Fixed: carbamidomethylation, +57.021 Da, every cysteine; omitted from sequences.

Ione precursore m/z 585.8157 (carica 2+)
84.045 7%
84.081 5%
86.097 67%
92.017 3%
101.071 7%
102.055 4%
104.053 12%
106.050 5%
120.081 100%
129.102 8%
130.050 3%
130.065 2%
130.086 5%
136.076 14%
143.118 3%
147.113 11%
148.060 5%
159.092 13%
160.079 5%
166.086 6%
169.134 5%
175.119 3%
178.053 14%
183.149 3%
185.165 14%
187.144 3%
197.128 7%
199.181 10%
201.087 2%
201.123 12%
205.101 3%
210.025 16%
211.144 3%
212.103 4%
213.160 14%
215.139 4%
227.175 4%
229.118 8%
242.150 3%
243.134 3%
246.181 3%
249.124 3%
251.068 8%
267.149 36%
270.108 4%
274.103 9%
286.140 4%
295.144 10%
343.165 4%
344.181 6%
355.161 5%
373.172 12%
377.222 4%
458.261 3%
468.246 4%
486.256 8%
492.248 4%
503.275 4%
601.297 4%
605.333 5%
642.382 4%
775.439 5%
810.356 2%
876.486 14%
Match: FFTGILDMVK 0.99
Mods: none
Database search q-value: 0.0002
Protein: glutamine--tRNA ligase (PLOB_00014512, A0ABN8R9L3)
Position in protein: 344-353
Species: Porites lobata
Neutral mass: 1169.617 Da
Order not shown by the fragments: G4-I5
Ion assignments:
  84.081 imm. K-NH3
  86.097 imm. L/I
  104.053 imm. M
  120.081 imm. F
  129.102 y1-H2O
  130.086 y1-NH3
  147.113 y1
  199.181 int. IL-CO
  201.123 int. LD-CO
  227.175 int. IL
  229.118 int. LD
  246.181 y2
  249.124 int. FT
  267.149 a2
  295.144 b2
  377.222 y3
  492.248 y4
  503.275 y9-H2O++
  605.333 y5
  775.439 y7
  876.486 y8

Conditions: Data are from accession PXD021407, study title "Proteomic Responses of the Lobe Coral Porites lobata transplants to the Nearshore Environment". The sample was sourced from Porites lobata. Recorded for this sample: material: coral fragment; extract: host S9 post-mitochondrial protein fraction, tryptic digest. The protease used was trypsin. MS instrument: Q Exactive | fragmentation: HCD.